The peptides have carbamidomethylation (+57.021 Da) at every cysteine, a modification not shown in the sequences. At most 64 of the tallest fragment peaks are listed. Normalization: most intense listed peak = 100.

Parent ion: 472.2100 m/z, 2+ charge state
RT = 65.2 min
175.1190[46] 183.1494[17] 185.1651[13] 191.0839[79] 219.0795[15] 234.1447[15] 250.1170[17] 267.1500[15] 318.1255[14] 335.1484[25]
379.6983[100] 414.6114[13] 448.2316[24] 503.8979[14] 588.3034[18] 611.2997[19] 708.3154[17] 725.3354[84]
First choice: SMNYICR
Conf.: very strong, 98%
Close rivals: none close
Modifications: only the fixed ones; Formula: C38H62N12O12S2; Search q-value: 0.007; Precursor neutral mass: 942.405 Da; Stretches of unproven order: S1-M2
Matched peaks:
y1	175.1190
y2	335.1484
y3	448.2316
y4	611.2997
y5	725.3354
b2	219.0795
y2-NH3	318.1255
y5-NH3	708.3154
a2	191.0839

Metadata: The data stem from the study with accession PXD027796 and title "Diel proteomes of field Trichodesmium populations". Enzyme: trypsin. Instrument for these spectra: Q Exactive HF.